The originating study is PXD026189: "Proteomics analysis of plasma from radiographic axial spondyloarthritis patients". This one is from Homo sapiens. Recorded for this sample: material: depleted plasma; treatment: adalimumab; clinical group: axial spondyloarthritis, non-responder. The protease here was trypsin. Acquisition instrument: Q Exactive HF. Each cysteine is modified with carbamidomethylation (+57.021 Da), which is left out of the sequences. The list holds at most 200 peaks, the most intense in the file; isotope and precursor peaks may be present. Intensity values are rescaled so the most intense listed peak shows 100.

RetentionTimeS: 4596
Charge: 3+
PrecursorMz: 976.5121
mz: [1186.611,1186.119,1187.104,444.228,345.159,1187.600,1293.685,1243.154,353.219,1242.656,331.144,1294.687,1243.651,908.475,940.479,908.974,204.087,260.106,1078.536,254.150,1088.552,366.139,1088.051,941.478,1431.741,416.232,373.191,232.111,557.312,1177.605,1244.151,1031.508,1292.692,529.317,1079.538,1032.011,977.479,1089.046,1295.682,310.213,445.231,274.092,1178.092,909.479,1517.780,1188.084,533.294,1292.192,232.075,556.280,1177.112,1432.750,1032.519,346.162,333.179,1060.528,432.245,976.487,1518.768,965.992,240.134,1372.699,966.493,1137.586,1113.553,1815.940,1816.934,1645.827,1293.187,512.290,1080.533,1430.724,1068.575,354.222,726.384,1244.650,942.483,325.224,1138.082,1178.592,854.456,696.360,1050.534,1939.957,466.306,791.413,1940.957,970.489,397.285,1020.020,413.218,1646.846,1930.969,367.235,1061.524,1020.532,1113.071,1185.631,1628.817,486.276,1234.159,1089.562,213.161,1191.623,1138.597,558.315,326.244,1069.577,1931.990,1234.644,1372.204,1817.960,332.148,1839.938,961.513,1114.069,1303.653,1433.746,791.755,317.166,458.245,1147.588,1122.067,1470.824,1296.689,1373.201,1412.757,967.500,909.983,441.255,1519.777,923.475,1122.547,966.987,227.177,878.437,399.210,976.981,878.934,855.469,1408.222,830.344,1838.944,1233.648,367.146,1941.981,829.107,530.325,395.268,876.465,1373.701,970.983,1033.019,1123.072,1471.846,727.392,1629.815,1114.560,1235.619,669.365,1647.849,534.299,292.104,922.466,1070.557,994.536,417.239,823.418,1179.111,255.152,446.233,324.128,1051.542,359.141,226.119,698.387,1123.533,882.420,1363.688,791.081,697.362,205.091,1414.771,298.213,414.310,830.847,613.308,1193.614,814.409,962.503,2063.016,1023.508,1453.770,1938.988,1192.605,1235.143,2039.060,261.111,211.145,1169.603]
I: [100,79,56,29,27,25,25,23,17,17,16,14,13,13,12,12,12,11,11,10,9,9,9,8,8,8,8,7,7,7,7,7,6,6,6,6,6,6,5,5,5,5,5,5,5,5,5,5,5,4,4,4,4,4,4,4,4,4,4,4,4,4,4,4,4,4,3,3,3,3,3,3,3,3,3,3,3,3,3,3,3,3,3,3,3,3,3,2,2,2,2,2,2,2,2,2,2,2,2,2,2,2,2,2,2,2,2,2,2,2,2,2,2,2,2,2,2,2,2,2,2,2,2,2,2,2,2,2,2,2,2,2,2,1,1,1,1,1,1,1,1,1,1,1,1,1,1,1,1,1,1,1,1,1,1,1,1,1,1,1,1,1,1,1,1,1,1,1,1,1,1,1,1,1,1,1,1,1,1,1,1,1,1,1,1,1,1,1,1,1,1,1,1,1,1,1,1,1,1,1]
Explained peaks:
ion	m/z
y3+	333.179
y4+	432.245
y5+	533.294
y6+	696.360
y8+	940.479
y9+	1068.575
y11+	1293.685
y13+	1517.780
y14+	1645.827
y14++	823.418
y16+	1815.940
y16++	908.475
y17+	1930.969
y17++	965.992
y18++	1031.508
y19++	1088.051
y20++	1137.586
y21++	1186.119
y22++	1242.656
y23++	1292.192
y24++	1372.204
b3+	345.159
b4+	444.228
b5+	557.312
b11+	1169.603
b18++	994.536
y8-H2O+	922.466
y14-NH3+	1628.817
y14-H2O++	814.409
y21-H2O++	1177.112
y21-NH3++	1177.605
y22-H2O++	1233.648
y24-NH3++	1363.688
a3+	317.166
a4+	416.232
a5+	529.317
int LP	211.145
int VL	213.161
int PQ	226.119
int AC	232.075
int CV-CO	232.111
int CV	260.106
int VLP	310.213
int ACV	331.144
int CVL	373.191
int PVLM	441.255
int PVLMD	556.280
int CV isotope	261.111
int ACV isotope	332.148
b3+ isotope	346.162
a4+ isotope	417.239
b4+ isotope	445.231
b4+ 2nd isotope	446.233
a5+ isotope	530.325
y5+ isotope	534.299
b5+ isotope	558.315
y6+ isotope	697.362
y16++ isotope	908.974
y16++ 2nd isotope	909.479
y16++ 3rd isotope	909.983
y8+ isotope	941.478
y8+ 2nd isotope	942.483
y17++ isotope	966.493
y17++ 2nd isotope	966.987
y18++ isotope	1032.011
y18++ 2nd isotope	1032.519
y18++ 3rd isotope	1033.019
y9+ isotope	1069.577
y19++ isotope	1088.552
y19++ 2nd isotope	1089.046
y20++ isotope	1138.082
y21++ isotope	1186.611
y21++ 2nd isotope	1187.104
y21++ 3rd isotope	1187.600
y22-H2O++ isotope	1234.159
y22++ isotope	1243.154
y22++ 2nd isotope	1243.651
y22++ 3rd isotope	1244.151
y23++ isotope	1292.692
y23++ 2nd isotope	1293.187
y11+ isotope	1294.687
y11+ 2nd isotope	1295.682
y11+ 3rd isotope	1296.689
y24++ isotope	1372.699
y24++ 2nd isotope	1373.201
y24++ 3rd isotope	1373.701
y14-NH3+ isotope	1629.815
y16+ isotope	1816.934
Candidates, best first:
- IACVLPVLMDGIQSHPQKPFYTVGEK (0.99)
Modified residues: only the fixed ones | Theoretical neutral mass: 2926.5085 Da | Backbone bonds with an ion: 19 of 25 | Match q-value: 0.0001 | Protein: Complement component C7 (C7, P10643) | Residues: 629-654 | Measured neutral mass: 2926.514 Da | Order not fixed by the main ion series: I1-A2, S14-H15, P16-Q17, P19-F20, G24-K26